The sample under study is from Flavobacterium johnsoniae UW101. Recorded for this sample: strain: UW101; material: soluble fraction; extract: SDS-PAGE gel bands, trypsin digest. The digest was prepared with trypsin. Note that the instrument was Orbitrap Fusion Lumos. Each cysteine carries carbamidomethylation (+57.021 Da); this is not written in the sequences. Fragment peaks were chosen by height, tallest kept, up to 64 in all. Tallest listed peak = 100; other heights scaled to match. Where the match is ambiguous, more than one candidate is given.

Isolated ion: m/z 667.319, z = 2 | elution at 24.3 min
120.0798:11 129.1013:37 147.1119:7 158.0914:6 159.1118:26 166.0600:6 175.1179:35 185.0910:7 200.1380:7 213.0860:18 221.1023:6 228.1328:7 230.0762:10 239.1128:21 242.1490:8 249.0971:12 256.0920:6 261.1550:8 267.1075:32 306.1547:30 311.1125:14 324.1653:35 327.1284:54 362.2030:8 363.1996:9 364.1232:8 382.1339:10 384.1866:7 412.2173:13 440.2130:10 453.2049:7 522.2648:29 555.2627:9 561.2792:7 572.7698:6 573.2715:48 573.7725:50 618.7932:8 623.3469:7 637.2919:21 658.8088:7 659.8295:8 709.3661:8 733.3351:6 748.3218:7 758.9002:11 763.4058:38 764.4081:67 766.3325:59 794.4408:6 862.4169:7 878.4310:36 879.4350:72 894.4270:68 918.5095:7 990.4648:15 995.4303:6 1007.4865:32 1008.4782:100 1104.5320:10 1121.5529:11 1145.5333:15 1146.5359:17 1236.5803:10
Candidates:
- PDNLKEDFAER [very strong]
Modified residues: none
Monoisotopic mass: 1332.6310 Da
Intensity explained: 31%
Backbone bonds with an ion: 8 of 10
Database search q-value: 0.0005
Termini: one end was not made by the enzyme
Order taken from the database: F8-E10
Explained peaks: {"Imm-F": 120.08, "y1-NH3": 158.09, "y1": 175.12, "a2": 185.09, "b2": 213.09, "b3": 327.13, "a4": 412.22, "b4": 440.21, "y4": 522.26, "y9^2+": 561.28, "y10^2+": 618.79, "y5": 637.29, "parent-NH3^2+": 658.81, "y6-H2O": 748.32, "y6": 766.33, "y7": 894.43, "y9-NH3": 1104.53, "y9": 1121.55, "y10": 1236.58}